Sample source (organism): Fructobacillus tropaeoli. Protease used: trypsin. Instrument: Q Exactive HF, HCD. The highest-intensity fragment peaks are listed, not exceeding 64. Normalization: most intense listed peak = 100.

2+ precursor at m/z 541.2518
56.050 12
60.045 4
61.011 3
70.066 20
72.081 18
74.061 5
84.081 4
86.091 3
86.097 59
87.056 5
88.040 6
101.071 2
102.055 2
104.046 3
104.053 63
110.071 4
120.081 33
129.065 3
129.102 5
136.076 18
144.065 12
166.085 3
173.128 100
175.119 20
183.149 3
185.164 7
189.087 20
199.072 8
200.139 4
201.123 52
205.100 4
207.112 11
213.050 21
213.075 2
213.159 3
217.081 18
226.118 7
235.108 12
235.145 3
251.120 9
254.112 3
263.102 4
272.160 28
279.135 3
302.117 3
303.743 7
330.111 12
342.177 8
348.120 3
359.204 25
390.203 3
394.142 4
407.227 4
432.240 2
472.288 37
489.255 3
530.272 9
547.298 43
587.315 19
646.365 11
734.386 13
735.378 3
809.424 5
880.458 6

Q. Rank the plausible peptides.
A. DTMFDIPSR
Confidence in the match: 99%

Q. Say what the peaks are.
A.
immonium S 60.045
immonium P 70.066
immonium T 74.061
immonium L/I 86.097
a1 88.040
immonium M 104.053
immonium F 120.081
y1 175.119
a2 189.087
b2-H2O 199.072
b2 217.081
internal FD-CO 235.108
internal FD 263.102
b3-H2O 330.111
y3-NH3 342.177
b3 348.120
y3 359.204
internal MFD 394.142
y4 472.288
y5 587.315
y6 734.386

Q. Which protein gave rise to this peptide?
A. ATP-dependent Clp protease ATP-binding subunit ClpX (clpX, A0A3F3GX74), residues 391 to 399.